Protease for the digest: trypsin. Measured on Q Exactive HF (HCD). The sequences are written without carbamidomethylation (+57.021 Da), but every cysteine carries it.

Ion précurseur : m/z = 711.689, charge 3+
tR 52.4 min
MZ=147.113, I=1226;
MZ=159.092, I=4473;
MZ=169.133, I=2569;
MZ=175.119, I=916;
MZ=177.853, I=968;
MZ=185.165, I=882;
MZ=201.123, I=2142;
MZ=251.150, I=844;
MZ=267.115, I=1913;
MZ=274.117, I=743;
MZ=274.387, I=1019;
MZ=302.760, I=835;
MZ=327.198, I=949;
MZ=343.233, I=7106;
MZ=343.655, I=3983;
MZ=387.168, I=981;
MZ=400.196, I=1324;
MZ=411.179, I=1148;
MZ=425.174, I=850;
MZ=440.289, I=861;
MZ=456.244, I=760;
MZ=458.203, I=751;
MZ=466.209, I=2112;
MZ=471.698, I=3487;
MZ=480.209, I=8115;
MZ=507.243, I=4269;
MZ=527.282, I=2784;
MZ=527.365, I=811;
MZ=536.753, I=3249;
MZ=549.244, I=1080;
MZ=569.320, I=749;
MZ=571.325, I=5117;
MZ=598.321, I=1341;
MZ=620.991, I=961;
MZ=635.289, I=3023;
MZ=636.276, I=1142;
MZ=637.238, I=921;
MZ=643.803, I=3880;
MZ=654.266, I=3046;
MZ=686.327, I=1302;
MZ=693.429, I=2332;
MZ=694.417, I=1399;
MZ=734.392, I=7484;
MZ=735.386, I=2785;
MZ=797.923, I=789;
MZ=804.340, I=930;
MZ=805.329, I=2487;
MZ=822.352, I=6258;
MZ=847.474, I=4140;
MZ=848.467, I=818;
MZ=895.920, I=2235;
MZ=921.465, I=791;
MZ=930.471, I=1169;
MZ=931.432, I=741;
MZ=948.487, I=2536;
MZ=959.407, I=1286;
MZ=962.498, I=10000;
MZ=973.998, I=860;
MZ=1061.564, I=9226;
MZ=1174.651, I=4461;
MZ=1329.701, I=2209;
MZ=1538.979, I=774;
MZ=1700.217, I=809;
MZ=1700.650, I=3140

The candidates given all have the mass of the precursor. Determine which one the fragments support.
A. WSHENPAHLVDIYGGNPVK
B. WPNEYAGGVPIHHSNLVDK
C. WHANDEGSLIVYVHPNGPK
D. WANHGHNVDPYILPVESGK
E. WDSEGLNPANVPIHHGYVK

A
Matched fragment ions of the b and y series: 19 for A, 2 for B, 3 for C, 2 for D and 2 for E.

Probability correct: 0.99
Ions assigned: y1 +K (147.113) | y3 +PV (343.233) | y6 +GGN (571.325) | y7 +Y (734.392) | y8 +I (847.474) | y9 +D (962.498) | y10 +V (1061.564) | y11 +L (1174.651) | y17(2+) (930.471) | y18(2+) +S (973.998) | b2 +WS (274.117) | b3 +H (411.179) | b5 +EN (654.266) | b7 +PA (822.352) | b8 +H (959.407) | b8(2+) (480.209) | b9(2+) +L (536.753) | b11(2+) +VD (643.803) | b16(2+) (895.920) | y17-H2O(2+) (921.465) | b5-NH3 (637.238) | b7-H2O (804.340) | b7-NH3 (805.329) | b8-NH3(2+) (471.698) | b11-NH3(2+) (635.289) | HL internal (251.150) | Imm-W (159.092)